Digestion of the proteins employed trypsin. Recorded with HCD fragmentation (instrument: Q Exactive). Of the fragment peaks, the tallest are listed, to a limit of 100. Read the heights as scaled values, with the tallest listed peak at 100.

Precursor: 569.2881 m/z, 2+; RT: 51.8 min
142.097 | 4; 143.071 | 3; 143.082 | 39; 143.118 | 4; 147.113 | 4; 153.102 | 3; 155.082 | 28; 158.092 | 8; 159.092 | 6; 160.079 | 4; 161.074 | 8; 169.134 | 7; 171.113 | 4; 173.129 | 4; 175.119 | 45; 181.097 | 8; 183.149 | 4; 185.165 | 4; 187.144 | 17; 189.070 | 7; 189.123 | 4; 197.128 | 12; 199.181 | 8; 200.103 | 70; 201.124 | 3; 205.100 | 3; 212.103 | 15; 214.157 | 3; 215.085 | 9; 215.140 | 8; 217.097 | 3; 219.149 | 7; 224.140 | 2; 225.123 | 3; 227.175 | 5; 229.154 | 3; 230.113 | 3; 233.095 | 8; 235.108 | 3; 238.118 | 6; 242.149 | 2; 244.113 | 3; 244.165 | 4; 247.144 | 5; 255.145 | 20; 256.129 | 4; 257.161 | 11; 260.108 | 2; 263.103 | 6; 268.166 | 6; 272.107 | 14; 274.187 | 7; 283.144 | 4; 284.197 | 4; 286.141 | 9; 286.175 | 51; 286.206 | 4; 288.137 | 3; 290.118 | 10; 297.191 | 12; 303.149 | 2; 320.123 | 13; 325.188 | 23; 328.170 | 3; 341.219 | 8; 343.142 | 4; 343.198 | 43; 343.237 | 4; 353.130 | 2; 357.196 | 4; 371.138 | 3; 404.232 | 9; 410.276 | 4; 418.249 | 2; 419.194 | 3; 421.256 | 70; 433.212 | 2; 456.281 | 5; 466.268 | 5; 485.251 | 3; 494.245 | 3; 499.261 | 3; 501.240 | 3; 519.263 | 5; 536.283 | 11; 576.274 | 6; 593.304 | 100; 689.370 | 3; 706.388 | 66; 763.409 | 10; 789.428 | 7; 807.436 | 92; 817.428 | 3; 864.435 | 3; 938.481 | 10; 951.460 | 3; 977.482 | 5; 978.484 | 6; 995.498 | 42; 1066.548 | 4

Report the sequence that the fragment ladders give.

Charge 2+ and m/z 569.2881 put the neutral mass of the precursor at 1136.562 Da.

For the y series, read from the C-terminus and start from water plus a proton (19.018):
y1 175.119: +156.101 = R
y2 274.187: +99.068 = V
y3 421.256: +147.069 = F
y4 536.283: +115.027 = D
y5 593.304: +57.021 = G
y6 706.388: +113.084 = L/I
y7 807.436: +101.048 = T
y8 938.481: +131.045 = M
y9 995.498: +57.017 = G
Mass difference, last y ion to MH+: 142.07 = a gap consistent with A + A

Stepping through the b ions from the N-terminus, beginning from a proton (1.007):
b2 143.082: +142.075 = a gap consistent with A + A
b3 200.103: +57.021 = G

That gives [142.075 Da]GMTLGDFVR; these steps do not settle the rest. Leu and Ile weigh the same, so both are written L.

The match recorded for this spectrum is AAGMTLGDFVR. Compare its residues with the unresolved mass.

- AA: calculated 142.074, observed 142.075
The peptide's calculated mass is 1136.565 Da.

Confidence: 99%
Fragment assignments:
y5+	593.30
y7+	807.44
b3+	200.10
y3+	421.26
y6+	706.39
y1+	175.12
y9+	995.50
b2+	143.08
int. TL-CO	187.14
int. GMT-H2O	272.11
int. GDF	320.12
int. TL-H2O	197.13
y2-NH3+	257.16
y4+	536.28
int. GMT	290.12
y8+	938.48
int. LGD	286.14
y3-NH3+	404.23
int. MT-H2O	215.09
int. GM-CO	161.07
int. MT	233.10
y1-NH3+	158.09
int. TL	215.14
int. GM	189.07
y2+	274.19
y7-H2O+	789.43
int. FV-CO	219.15
y5-NH3+	576.27
int. DF	263.10
y9-H2O+	977.48
int. FV	247.14
int. LG-CO	143.12
int. LG	171.11
int. MT-CO	205.10
int. GDFV	419.19
int. DF-CO	235.11
int. AGM	260.11